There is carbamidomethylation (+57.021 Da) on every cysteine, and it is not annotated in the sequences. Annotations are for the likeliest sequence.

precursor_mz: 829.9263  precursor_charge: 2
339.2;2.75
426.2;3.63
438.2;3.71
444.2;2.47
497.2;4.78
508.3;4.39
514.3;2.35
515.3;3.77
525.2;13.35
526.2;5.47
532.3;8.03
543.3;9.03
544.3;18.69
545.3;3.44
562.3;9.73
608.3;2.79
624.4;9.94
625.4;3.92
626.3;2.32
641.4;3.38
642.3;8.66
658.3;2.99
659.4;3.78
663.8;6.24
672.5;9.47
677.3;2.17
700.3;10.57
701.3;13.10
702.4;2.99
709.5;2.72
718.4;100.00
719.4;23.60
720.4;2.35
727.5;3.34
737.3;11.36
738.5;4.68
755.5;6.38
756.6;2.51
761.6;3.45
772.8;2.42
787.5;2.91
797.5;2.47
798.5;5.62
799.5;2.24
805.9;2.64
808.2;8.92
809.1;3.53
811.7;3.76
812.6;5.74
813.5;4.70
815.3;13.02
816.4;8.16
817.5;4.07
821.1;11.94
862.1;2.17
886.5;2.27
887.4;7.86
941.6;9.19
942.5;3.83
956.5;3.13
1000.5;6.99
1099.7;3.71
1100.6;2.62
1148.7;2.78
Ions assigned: y4 = 532.3 | y6 +GE = 718.4 | y12^2 = 672.5 | b4 = 444.2 | b5 +V = 543.3 | b6 +V = 642.3 | b7 +L = 755.5 | b9 +AN[Deamidated] = 941.6 | y4-H2O = 514.3 | y6-H2O = 700.3 | y6-NH3 = 701.3 | y7-H2O = 815.3 | y8-H2O = 886.5 | y8-NH3 = 887.4 | y9-NH3 = 1000.5 | b4-H2O = 426.2 | b5-H2O = 525.2 | b6-H2O = 624.4 | a7 = 727.5 | b7-H2O or y13^2 = 737.3 | parent-H2O^2 = 821.1 | y6-NH3 isotope = 702.4 | y6 isotope = 719.4 | b7 isotope = 756.6 | b9 isotope = 942.5
Plausible peptides:
#1 SVEQVVLAN[Deamidated]GESNRR 99%
Chemical formula: C67H115N23O26; Calculated mass: 1657.8384 Da; Explained intensity: 64%; Backbone bonds with an ion: 7 of 14; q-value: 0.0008; Protein match: Uncharacterized protein (Tb08.5H5.480, Q57UJ2); Organism: Trypanosoma brucei; Neutral mass: 1657.838 Da

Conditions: The sample under study is from Trypanosoma brucei brucei TREU927. Sample conditions: strain: TREU927; material: affinity-purified mitoribosomal small subunit assembly intermediate. Protease: trypsin. The instrument in this experiment was LTQ Orbitrap Elite. Low-resolution MS/MS; allow 0.5 m/z on fragment masses.